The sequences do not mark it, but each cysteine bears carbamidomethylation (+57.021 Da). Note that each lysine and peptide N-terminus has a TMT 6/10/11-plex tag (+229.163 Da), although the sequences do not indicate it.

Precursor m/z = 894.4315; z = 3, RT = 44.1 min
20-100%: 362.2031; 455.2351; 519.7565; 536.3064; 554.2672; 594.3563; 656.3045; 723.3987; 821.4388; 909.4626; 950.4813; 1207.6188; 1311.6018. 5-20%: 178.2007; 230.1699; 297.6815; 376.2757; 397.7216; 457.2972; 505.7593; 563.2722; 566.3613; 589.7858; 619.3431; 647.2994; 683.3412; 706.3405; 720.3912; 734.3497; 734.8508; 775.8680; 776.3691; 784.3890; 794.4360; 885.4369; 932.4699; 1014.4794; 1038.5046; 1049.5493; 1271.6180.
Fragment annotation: 230.1699 = intact tag | 297.6815 = b4++ | 362.2031 = b5++ | 376.2757 = y1+ | 397.7216 = b6++ | 455.2351 = b7++ | 457.2972 = b3+ | 519.7565 = b8++ | 536.3064 = y2+ | 554.2672 = b9-H2O++ | 563.2722 = b9++ | 566.3613 = a4+ | 589.7858 = b10-H2O++ | 594.3563 = b4+ | 619.3431 = y3-CH4SO+ | 647.2994 = b11-H2O++ | 656.3045 = b11++ | 683.3412 = y3+ | 720.3912 = y4-CH4SO+ | 723.3987 = b5+ | 734.3497 = b13++ | 734.8508 = y11-NH3++ | 775.8680 = b14-H2O++ | 776.3691 = b14-H2O++ iso1 | 784.3890 = y4+ | 794.4360 = b6+ | 821.4388 = y5-CH4SO+ | 885.4369 = y5+ | 909.4626 = b7+ | 950.4813 = y6-CH4SO+ | 1014.4794 = y6+ | 1038.5046 = b8+ | 1049.5493 = y7-CH4SO+ | 1207.6188 = y9-CH4SO+ | 1271.6180 = y9+ | 1311.6018 = b11+
Proposed peptide: GLGHEADESADVGTVETTM(ox)CK
Assignment confidence: 0.99
Monoisotopic mass: 2680.2726 Da; Mass error: +0.0 ppm; Bond coverage: 16 of 20; Protein: Interferon gamma inducible protein 47 (Ifi47, Q99M59); Position in protein: 96-116; Organism: Mus musculus; Stretches of unproven order: G1-G3, A10-D11, T14-V15

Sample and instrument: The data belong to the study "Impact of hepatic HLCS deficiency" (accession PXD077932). The sample analysed here came from Mus musculus. Conditions of this sample: run type: fraction series; material: liver; genotype: Hlcs floxed; time: 24 h fasted; tmt mix: eGFP-injected control and iCre-injected Hlcs liver knockout; fraction: 23. Digestion: trypsin. MS/MS on Orbitrap Fusion Lumos, fragmentation by HCD.